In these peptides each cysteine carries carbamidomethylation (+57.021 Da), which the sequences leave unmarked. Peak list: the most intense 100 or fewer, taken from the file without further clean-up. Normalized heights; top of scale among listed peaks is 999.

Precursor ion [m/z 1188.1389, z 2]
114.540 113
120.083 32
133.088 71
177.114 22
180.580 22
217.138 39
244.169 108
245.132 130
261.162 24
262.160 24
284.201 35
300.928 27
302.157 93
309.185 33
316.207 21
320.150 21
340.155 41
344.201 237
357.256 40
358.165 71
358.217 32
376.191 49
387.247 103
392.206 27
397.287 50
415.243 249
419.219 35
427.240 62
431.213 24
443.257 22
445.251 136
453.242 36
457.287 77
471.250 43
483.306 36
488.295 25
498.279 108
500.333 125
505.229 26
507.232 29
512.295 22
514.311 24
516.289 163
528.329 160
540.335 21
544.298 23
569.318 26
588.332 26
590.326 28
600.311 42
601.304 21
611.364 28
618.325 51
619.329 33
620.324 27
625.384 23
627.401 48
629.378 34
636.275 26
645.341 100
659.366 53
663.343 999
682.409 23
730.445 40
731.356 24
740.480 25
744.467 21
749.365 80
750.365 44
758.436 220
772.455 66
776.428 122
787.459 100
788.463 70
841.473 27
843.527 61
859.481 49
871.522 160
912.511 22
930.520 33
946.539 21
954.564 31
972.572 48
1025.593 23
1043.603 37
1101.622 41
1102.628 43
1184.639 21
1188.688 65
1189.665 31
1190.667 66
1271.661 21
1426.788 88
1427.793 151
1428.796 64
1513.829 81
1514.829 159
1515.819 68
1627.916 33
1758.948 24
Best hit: ELDLFMISPEVGSGLPFWLPK (90%)
Formula: C114H171N23O30S
Mass error: +14.7 ppm
Bonds covered: 10 of 20
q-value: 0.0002
Source protein: Threonine--tRNA ligase (thrS, A0A2R7ZZW9)
Residues: 249-269
Measured neutral mass: 2374.263 Da
Order taken from the database: E1-D3, P9-V11, G12-L15, P16-W18, P20-K21
Ions assigned: 120.08: immonium F | 244.17: y2 | 340.16: b3-H2O | 357.26: y3 | 358.17: b3 | 443.26: a4 | 453.24: b4-H2O | 471.25: b4 | 590.33: a5 | 600.31: b5-H2O | 618.33: b5 | 619.33: b5 isotope | 731.36: b6-H2O | 749.37: b6 | 750.37: b6 isotope | 787.46: y6 | 788.46: y6 isotope | 1101.62: y10 | 1102.63: y10 isotope | 1426.79: y13 | 1427.79: y13 isotope | 1428.80: y13 2nd isotope | 1513.83: y14

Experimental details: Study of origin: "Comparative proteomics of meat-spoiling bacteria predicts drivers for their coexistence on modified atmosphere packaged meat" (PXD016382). Sample details: material: bacterial cells; medium: meat simulation medium; time: exponential growth phase. Digestion of the proteins employed trypsin. Spectra from Q Exactive HF-X, fragmentation method HCD.